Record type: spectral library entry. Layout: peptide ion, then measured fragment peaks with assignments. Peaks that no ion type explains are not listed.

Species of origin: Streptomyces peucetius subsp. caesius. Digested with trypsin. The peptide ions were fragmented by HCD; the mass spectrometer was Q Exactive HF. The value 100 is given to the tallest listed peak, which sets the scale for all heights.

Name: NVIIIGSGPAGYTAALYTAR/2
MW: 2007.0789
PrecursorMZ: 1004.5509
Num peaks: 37
141.103 4 internal PA-CO
169.098 4 internal PA
175.120 5 y1+
186.124 41 a2+
199.181 11 internal II-CO
213.160 2 internal VI
214.119 66 b2+
226.119 3 internal GPA
227.176 10 internal II
246.156 2 y2+
299.208 7 a3+
309.193 4 b3-H2O+
327.203 100 b3+
347.204 5 y3+
412.292 4 a4+
423.259 3 b4-NH3+
440.287 31 b4+
510.268 8 y4+
553.372 3 b5+
623.351 4 y5+
694.387 4 y6+
765.424 5 y7+
866.481 9 y8+
1029.541 6 y9+
1086.557 12 y10+
1157.587 2 y11+
1237.611 2 y12-NH3+
1254.651 39 y12+
1311.671 29 y13+
1398.703 20 y14+
1437.703 5 y15-H2O+
1455.725 71 y15+
1551.781 2 y16-NH3+
1568.812 33 y16+
1681.887 11 y17+
1794.970 2 y18+
1795.983 2 y18+ isotope
Estimated confidence: 99%

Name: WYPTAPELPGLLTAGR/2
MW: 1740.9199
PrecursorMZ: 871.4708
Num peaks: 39
127.087 2 internal PG-CO
136.076 5 imm(Y)
155.082 5 internal PG
159.092 7 imm(W)
169.097 4 internal AP
171.113 8 internal GL
175.119 6 y1+
181.097 39 internal PT-H2O
199.108 15 internal PT
227.103 14 internal PE
232.141 2 y2+
252.134 39 internal PTA-H2O
268.166 3 internal LPG
270.145 18 internal PTA
298.140 6 internal APE
322.155 29 a2+
340.187 15 internal PEL
350.149 8 b2+
404.226 3 y4+
411.225 5 internal APEL
433.208 2 internal YPTA
496.243 4 internal PTAPE
517.309 4 y5+
562.330 8 y11++
597.847 3 y12++
601.279 3 b5-H2O+
609.328 5 internal PTAPEL
619.285 3 b5+
687.417 3 y7+
696.896 7 y14++
767.444 3 y8-NH3+
784.469 63 y8+
897.552 15 y9+
1026.591 5 y10+
1106.622 3 y11-NH3+
1123.648 100 y11+
1194.684 16 y12+
1295.734 9 y13+
1392.787 28 y14+
Estimated confidence: 99%

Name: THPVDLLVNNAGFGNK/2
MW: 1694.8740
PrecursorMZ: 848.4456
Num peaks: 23
120.081 11 imm(F)
129.103 26 y1-H2O+
130.086 8 y1-NH3+
147.113 9 y1+
211.118 12 a2+
221.103 8 b2-H2O+
239.114 100 b2+
301.150 7 y3-NH3+
312.156 24 internal PVD
318.179 8 y3+
327.203 34 internal LVN
425.241 16 internal PVDL
522.268 11 y5+
538.324 9 internal PVDLL
593.301 9 y6+
707.346 8 y7+
821.385 19 y8+
920.462 19 y9+
1033.538 12 y10+
1146.618 7 y11+
1261.656 13 y12+
1440.732 10 y14-NH3+
1457.776 51 y14+
Estimated confidence: 99%

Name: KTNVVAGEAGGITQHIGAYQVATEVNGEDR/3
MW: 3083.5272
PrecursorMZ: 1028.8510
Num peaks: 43
216.098 16 internal TN
290.147 12 y2+
313.186 7 internal NVV
315.165 19 internal TNV
327.168 9 b3-NH3+
344.194 7 b3+
414.236 8 internal TNVV
415.266 17 a4+
426.236 13 b4-NH3+
443.262 13 b4+
476.209 6 y4+
514.332 12 a5+
525.302 11 b5-NH3+
542.335 19 b5+
590.249 15 y5+
613.367 16 b6+
689.322 19 y6+
732.385 30 b15++
788.917 9 b16++
799.441 10 b8+
817.437 9 b17++
818.352 11 y7+
852.951 8 b18++
870.476 8 b9+
879.920 8 y16++
919.405 19 y8+
984.514 8 b11+
990.446 45 y9+
998.504 10 b20++
1089.518 26 y10+
1097.598 8 b12+
1198.638 7 b13+
1217.582 21 y11+
1236.579 13 y24++
1272.112 24 y25++
1321.636 22 y26++
1326.705 23 b14+
1380.631 26 y12+
1451.669 15 y13+
1491.662 9 y14-NH3+
1508.696 100 y14+
1621.776 35 y15+
1758.812 14 y16+
Estimated confidence: 99%